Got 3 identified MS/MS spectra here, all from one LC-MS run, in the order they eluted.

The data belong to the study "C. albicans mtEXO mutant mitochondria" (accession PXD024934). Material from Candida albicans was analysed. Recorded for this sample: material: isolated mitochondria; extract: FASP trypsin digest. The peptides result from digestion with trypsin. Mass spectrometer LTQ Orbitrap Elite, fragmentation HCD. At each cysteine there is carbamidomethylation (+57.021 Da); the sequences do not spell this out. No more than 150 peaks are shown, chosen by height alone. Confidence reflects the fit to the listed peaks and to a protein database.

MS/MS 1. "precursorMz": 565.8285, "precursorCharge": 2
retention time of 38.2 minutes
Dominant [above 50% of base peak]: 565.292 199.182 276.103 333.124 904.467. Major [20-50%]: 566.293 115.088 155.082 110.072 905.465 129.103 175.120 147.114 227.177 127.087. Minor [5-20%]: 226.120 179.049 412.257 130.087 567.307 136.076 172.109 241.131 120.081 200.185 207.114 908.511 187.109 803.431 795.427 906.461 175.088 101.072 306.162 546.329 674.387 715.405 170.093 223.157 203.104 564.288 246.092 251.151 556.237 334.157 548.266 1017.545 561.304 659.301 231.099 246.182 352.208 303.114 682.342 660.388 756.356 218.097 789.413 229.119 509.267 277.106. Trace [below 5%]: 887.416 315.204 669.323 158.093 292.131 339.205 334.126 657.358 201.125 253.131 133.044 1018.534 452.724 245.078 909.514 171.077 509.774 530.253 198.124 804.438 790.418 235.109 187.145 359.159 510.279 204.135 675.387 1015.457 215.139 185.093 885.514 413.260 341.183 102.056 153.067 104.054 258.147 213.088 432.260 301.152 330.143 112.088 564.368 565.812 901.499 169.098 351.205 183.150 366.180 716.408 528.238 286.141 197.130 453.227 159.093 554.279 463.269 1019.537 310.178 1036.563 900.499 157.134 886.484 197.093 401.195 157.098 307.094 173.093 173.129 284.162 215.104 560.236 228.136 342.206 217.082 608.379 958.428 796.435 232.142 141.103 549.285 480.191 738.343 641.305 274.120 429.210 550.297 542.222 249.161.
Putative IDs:
1. LITEQSNVVK - very strong
Source protein: Rab family GTPase (YPT53, Q5A2B1)
Taxon: Candida albicans
Assigned peaks:
m/z 147.114: y(1)
m/z 246.182: y(2)
m/z 546.329: y(5)
m/z 674.387: y(6)
m/z 803.431: y(7)
m/z 904.467: y(8)
m/z 227.177: b(2)
m/z 129.103: y(1)-H2O
m/z 130.087: y(1)-NH3
m/z 657.358: y(6)-NH3
m/z 199.182: a(2)
m/z 301.152: internal SNV
m/z 330.143: internal QSN
m/z 359.159: internal TEQ
m/z 429.210: internal QSNV
m/z 101.072: imm Q
m/z 102.056: imm E
m/z 200.185: a(2) M+1
m/z 675.387: y(6) M+1
m/z 804.438: y(7) M+1
m/z 905.465: y(8) M+1
m/z 906.461: y(8) M+2

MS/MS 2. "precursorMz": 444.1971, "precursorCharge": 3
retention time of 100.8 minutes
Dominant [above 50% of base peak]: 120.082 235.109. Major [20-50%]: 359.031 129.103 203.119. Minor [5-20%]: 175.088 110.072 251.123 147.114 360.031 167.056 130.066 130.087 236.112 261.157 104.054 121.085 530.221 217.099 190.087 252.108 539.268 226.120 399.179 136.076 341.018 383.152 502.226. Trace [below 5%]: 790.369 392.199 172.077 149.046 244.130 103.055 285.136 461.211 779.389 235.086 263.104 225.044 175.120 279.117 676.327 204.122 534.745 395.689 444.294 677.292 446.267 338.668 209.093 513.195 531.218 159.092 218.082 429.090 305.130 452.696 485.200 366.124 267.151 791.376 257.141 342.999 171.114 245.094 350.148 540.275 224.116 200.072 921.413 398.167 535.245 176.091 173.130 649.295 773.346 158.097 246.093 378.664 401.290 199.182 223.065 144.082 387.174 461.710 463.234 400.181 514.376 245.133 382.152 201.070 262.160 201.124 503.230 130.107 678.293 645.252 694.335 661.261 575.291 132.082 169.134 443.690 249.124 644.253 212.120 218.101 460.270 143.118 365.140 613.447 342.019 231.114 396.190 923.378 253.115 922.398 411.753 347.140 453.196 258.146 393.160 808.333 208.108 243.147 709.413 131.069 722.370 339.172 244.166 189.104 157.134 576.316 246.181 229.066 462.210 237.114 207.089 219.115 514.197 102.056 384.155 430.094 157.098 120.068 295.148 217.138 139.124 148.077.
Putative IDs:
1. DFFMNHFMNK - very strong
Source protein: Mmc1 C-terminal domain-containing protein (CAALFM_C200590WA, A0A1D8PG47)
Taxon: Candida albicans
Assigned peaks:
m/z 147.114: y(1)
m/z 261.157: y(2)
m/z 392.199: y(3)
m/z 539.268: y(4)
m/z 676.327: y(5)
m/z 338.668: y(5)²⁺
m/z 790.369: y(6)
m/z 395.689: y(6)²⁺
m/z 921.413: y(7)
m/z 461.211: y(7)²⁺
m/z 534.745: y(8)²⁺
m/z 263.104: b(2)
m/z 129.103: y(1)-H2O
m/z 130.087: y(1)-NH3
m/z 243.147: y(2)-H2O
m/z 244.130: y(2)-NH3
m/z 773.346: y(6)-NH3
m/z 387.174: y(6)-NH3²⁺
m/z 452.696: y(7)-NH3²⁺
m/z 245.094: b(2)-H2O
m/z 235.109: a(2)
m/z 246.093: internal MN
m/z 251.123: internal FM-CO
m/z 257.141: internal HF-CO
m/z 267.151: internal FF-CO
m/z 279.117: internal FM
m/z 285.136: internal HF
m/z 295.148: internal FF
m/z 383.152: internal MNH
m/z 393.160: internal FMN
m/z 399.179: internal NHF
m/z 530.221: internal FMNH
m/z 104.054: imm M
m/z 110.072: imm H
m/z 120.082: imm F
m/z 121.085: imm F M+1
m/z 130.107: y(1)-H2O M+1
m/z 236.112: a(2) M+1
m/z 237.114: a(2) M+2
m/z 245.133: y(2)-NH3 M+1
m/z 262.160: y(2) M+1
m/z 339.172: y(5)²⁺ M+1
m/z 384.155: internal MNH M+1
m/z 396.190: y(6)²⁺ M+1
m/z 400.181: internal NHF M+1
m/z 453.196: y(7)-NH3²⁺ M+1
m/z 461.710: y(7)²⁺ M+1
m/z 462.210: y(7)²⁺ M+2
m/z 535.245: y(8)²⁺ M+1
m/z 540.275: y(4) M+1
m/z 791.376: y(6) M+1

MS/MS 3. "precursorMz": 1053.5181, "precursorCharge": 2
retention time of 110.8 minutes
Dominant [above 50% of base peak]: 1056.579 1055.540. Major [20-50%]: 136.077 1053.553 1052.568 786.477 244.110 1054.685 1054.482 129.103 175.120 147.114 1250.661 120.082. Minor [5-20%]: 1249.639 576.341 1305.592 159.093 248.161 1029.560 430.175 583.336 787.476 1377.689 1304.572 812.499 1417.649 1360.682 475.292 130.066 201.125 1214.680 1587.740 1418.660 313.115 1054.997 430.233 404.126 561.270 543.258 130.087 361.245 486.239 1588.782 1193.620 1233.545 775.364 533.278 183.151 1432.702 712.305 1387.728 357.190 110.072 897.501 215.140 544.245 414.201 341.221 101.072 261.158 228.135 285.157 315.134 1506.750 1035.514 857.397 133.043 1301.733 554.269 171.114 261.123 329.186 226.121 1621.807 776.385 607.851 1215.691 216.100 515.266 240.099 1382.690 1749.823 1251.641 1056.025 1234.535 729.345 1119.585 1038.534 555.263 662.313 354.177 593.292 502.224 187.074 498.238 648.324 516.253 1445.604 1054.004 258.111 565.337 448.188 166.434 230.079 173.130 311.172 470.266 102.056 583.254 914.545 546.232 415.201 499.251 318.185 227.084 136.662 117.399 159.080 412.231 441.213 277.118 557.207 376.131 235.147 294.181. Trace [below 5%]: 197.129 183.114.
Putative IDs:
1. WGIENEQGYDQPLTNLTK - very strong
Source protein: Tes15p (TES15, Q59MF3)
Taxon: Candida albicans
Assigned peaks:
m/z 147.114: y(1)
m/z 248.161: y(2)
m/z 361.245: y(3)
m/z 475.292: y(4)
m/z 576.341: y(5)
m/z 786.477: y(7)
m/z 914.545: y(8)
m/z 1029.560: y(9)
m/z 1249.639: y(11)
m/z 1377.689: y(12)
m/z 1506.750: y(13)
m/z 1749.823: y(15)
m/z 244.110: b(2)
m/z 357.190: b(3)
m/z 486.239: b(4)
m/z 857.397: b(7)
m/z 129.103: y(1)-H2O
m/z 130.087: y(1)-NH3
m/z 897.501: y(8)-NH3
m/z 1360.682: y(12)-NH3
m/z 583.254: b(5)-NH3
m/z 712.305: b(6)-NH3
m/z 315.134: internal EQG
m/z 414.201: internal GIEN
m/z 430.233: internal TNLT
m/z 101.072: imm Q
m/z 102.056: imm E
m/z 136.077: imm Y
m/z 159.093: imm W
m/z 415.201: internal GIEN M+1
m/z 787.476: y(7) M+1